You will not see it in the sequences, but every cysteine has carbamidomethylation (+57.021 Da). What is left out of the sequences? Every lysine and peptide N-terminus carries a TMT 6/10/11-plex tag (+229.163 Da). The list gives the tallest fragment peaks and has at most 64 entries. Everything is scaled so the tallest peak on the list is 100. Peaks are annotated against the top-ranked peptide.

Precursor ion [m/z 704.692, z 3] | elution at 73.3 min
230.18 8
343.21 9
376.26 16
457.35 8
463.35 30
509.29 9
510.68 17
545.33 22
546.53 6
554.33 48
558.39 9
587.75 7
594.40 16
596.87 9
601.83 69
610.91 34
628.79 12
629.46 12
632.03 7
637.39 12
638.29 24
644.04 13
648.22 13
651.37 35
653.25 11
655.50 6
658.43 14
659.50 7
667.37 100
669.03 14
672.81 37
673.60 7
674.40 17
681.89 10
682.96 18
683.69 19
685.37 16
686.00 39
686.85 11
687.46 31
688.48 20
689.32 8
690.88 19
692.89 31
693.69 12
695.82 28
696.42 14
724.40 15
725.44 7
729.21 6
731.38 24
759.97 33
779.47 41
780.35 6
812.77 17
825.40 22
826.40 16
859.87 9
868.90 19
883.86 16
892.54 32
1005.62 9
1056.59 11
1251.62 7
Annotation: 376.26 y1, 463.35 y2, 510.68 b7(2+), 545.33 b8-18(2+), 554.33 b8(2+), 594.40 y3, 601.83 b9-18(2+), 610.91 b9(2+), 644.04 y11(2+), 651.37 y4, 658.43 b10-18(2+), 667.37 b10(2+), 731.38 b12(2+), 759.97 b13(2+), 779.47 y6, 825.40 b14(2+), 859.87 b15-18(2+), 868.90 b15(2+), 892.54 y7, 1005.62 y8
Candidate sequences:
* CYSADGHSILAGGMSK (confidence 0.99)
Modified residues: only the fixed ones
Formula: C84[13C]8H148N22[15N]2O28S2
Matched intensity: 49%
Source protein: Periodic tryptophan protein 2 homolog (PWP2, Q15269)
Location: 612-627
Observed mass: 2111.054 Da
Residues whose order the peaks leave open: C1-D5, G6-H7, A11-G12

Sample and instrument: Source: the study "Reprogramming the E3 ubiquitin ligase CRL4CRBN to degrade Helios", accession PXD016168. Sample from Homo sapiens. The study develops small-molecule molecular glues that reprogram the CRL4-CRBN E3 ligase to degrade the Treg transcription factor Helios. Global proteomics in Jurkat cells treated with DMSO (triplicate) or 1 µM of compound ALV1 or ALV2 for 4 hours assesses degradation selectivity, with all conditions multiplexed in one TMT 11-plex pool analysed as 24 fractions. The peptides result from digestion with trypsin. The instrument was Orbitrap Fusion Lumos, and the fragmentation method was CID. The fragment scans are low resolution (about ±0.5 m/z).